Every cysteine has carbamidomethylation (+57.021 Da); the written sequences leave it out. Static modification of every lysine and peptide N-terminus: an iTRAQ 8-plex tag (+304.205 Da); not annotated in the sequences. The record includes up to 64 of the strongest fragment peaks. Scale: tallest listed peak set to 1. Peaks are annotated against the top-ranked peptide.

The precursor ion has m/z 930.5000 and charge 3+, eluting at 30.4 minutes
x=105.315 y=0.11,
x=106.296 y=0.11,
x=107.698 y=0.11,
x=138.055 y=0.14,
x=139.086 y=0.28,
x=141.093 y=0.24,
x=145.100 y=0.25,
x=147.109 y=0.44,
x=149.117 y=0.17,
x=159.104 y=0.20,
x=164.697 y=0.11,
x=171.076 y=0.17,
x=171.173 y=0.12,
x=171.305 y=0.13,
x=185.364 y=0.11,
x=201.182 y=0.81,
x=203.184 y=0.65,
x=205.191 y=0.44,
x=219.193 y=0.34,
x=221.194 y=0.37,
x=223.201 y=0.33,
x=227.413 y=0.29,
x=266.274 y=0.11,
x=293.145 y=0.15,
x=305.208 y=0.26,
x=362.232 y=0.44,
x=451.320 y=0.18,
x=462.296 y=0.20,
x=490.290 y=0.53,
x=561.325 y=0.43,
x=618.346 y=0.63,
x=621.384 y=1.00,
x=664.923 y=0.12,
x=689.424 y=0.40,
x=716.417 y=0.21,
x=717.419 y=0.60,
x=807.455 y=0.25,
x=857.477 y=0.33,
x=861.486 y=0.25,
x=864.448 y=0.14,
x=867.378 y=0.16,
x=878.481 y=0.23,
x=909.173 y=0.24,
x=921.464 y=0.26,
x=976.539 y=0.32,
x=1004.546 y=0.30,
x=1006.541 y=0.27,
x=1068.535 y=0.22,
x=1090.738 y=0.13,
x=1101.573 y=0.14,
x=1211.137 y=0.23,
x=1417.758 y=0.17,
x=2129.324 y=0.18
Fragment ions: 621.384 is y3+; 618.346 is b4+; 717.419 is b5+; 490.290 is b2+; 362.232 is b1+; 561.325 is b3+; 689.424 is a5+; 857.477 is b7-CH4SO+; 1004.546 is b8-CH4SO+; 1006.541 is y8+; 305.208 is cleaved tag; 921.464 is b7+; 807.455 is y5+; 861.486 is y12++; 909.173 is p-CH4SO+++; 878.481 is y6+; 1068.535 is b8+; 716.417 is internal-P(+15.99)GP(+15.99)K; 462.296 is a2+; 451.320 is y1+; 864.448 is b6+
Possible identities:
- GQAGVM(+15.99)GFP(+15.99)GP(+15.99)KGAAGEP(+15.99)GK	0.75
Precursor neutral mass: 2788.478 Da

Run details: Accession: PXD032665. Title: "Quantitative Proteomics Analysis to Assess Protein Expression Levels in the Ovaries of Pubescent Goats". The sample originates from Capra hircus. The sample: strain: Anhui white goat; material: ovary; itraq mix: prepubertal and pubertal ovaries. Digestion was done with trypsin. Recorded on Q Exactive HF.